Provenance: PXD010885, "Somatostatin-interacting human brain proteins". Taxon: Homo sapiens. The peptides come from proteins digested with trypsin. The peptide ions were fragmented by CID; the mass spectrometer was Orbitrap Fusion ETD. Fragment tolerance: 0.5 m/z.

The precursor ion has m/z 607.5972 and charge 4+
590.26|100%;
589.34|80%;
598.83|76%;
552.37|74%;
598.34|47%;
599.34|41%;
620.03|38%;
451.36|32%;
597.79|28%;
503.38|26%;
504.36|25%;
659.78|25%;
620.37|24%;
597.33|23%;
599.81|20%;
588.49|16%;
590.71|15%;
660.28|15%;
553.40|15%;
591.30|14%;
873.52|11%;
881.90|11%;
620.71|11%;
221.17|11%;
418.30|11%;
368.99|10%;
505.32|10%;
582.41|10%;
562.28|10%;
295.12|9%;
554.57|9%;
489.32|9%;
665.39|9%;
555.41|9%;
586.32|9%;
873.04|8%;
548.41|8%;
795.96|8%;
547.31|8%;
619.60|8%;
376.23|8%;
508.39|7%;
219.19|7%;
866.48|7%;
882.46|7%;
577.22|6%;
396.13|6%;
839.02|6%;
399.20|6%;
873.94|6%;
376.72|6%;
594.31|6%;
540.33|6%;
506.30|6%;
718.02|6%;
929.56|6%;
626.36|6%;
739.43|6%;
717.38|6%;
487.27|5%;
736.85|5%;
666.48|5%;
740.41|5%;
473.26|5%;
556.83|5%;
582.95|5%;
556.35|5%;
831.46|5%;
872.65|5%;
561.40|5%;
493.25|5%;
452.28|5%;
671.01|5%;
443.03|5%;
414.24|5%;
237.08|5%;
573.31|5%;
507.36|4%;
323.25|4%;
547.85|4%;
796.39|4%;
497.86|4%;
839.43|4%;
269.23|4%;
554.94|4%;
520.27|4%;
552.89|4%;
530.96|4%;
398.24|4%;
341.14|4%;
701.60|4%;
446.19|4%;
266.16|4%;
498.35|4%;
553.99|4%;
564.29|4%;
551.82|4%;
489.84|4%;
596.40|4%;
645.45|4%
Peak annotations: 552.37: y2 | 451.36: y1 | 597.79: b9^2 | 588.49: b9-H2O^2 | 881.90: b15^2 | 418.30: b1 | 582.41: y8^2 | 665.39: y3 | 586.32: b3-H2O | 452.28: y1+i
Proposed peptide: [iTRAQ8plex]-ISVM[Oxidation]GGEQAANVLATITK[iTRAQ8plex]
Confidence: 0.90
Competing matches: none close
Precursor mass error: -2.8 ppm; Intensity explained: 17%; Bond coverage: 6 of 17; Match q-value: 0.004; Precursor neutral mass: 2426.360 Da; Stretches of unproven order: S2-A9, N11-T15